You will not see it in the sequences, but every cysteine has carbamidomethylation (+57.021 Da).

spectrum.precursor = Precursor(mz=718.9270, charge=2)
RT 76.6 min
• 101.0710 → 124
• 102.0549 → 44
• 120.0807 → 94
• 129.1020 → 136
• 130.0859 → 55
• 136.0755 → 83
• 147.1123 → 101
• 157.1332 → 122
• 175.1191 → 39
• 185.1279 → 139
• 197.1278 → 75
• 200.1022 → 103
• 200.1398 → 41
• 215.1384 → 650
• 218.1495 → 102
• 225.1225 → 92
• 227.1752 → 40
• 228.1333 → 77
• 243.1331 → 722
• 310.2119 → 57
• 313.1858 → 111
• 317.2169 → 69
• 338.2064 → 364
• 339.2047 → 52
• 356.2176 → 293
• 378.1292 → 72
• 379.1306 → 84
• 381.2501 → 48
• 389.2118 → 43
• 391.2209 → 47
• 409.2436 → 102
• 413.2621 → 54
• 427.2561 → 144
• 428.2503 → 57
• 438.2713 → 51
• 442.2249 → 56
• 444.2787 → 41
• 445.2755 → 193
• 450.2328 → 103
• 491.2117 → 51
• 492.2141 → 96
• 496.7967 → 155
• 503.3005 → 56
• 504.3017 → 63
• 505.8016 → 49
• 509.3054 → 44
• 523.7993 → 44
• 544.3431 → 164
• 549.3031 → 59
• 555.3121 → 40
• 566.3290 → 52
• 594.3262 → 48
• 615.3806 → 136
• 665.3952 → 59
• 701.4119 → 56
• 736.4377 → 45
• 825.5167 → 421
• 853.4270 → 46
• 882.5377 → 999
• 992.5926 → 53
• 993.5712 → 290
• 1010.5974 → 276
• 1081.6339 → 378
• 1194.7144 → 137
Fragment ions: 147.1123 (y1 +K) | 218.1495 (y2 +A) | 317.2169 (y3 +V) | 445.2755 (y4 +Q) | 544.3431 (y5 +V) | 615.3806 (y6 +A) | 825.5167 (y8 +PL) | 413.2621 (y8²⁺) | 882.5377 (y9 +G) | 1010.5974 (y10 +Q) | 505.8016 (y10²⁺) | 1081.6339 (y11 +A) | 1194.7144 (y12 +L) | 243.1331 (b2 +EI) | 356.2176 (b3 +L) | 427.2561 (b4 +A) | 555.3121 (b5 +Q) | 129.1020 (y1-H2O) | 130.0859 (y1-NH3) | 200.1398 (y2-H2O) | 428.2503 (y4-NH3) | 993.5712 (y10-NH3) | 225.1225 (b2-H2O) | 338.2064 (b3-H2O) | 409.2436 (b4-H2O) | 594.3262 (b6-H2O) | 102.0549 (a1) | 215.1384 (a2) | 157.1332 (internal-LA-CO) | 185.1279 (internal-LA) | 200.1022 (internal-AQ) | 227.1752 (internal-IL) | 228.1333 (internal-VQ) | 313.1858 (internal-LAQ) | 381.2501 (internal-PLAV) | 509.3054 (internal-PLAVQ) | 101.0710 (Imm-Q)
Interpretation: EILAQGPLAVQVAK [0.99]
PTMs: none | Elemental formula: C65H113N17O19 | Intensity explained: 80% | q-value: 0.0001 | Observed mass: 1435.839 Da

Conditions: Species of origin: Marchantia polymorpha. Sample conditions: run type: fraction series; material: thallus with rhizoids; pooled conditions: Tak-1, Tak-2, Mpfer-1, Mpmri-1; extract: strong cation exchange fractionation; fraction: SCX fraction 5. Digestion of the proteins employed trypsin. Instrument = Q Exactive Plus; fragmentation = HCD.